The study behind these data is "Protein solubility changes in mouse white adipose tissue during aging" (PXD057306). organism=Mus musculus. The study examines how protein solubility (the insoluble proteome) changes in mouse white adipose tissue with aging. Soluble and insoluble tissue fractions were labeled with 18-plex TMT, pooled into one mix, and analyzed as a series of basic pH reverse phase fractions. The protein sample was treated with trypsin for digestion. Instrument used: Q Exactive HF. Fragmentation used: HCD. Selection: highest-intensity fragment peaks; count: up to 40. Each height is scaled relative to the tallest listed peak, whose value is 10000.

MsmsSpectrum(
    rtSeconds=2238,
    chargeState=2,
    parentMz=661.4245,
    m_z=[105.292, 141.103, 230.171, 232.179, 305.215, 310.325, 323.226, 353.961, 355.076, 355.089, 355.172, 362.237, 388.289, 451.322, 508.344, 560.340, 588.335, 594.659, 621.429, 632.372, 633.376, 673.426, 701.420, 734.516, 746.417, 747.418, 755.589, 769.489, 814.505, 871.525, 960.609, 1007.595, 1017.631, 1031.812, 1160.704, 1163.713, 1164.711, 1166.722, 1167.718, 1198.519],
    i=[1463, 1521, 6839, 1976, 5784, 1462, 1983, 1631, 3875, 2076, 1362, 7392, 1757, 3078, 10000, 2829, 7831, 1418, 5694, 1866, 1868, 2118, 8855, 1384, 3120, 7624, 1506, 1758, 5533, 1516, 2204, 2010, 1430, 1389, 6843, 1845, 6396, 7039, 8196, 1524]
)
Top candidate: (tmtpro)-GPELLGK(tmtpro)
Estimated confidence: firm, 98%
Mods: a TMTpro tag on the N-terminus and a TMTpro tag on K7 | Formula: C48[13C]14H106N10[15N]4O16 | Calculated mass: 1320.8262 Da | Backbone bonds with an ion: 5 of 6 | Protein's organism: Mus musculus | Precursor neutral mass: 1320.834 Da | Residues whose order the peaks leave open: P2-E3
Fragment annotation: 508.344 = y2; 701.420 = b4; 588.335 = b3; 362.237 = b1; 305.215 = tag ion; 621.429 = y3; 814.505 = b5; 451.322 = y1; 560.340 = a3; 960.609 = y6; 673.426 = a4; 871.525 = b6; 734.516 = y4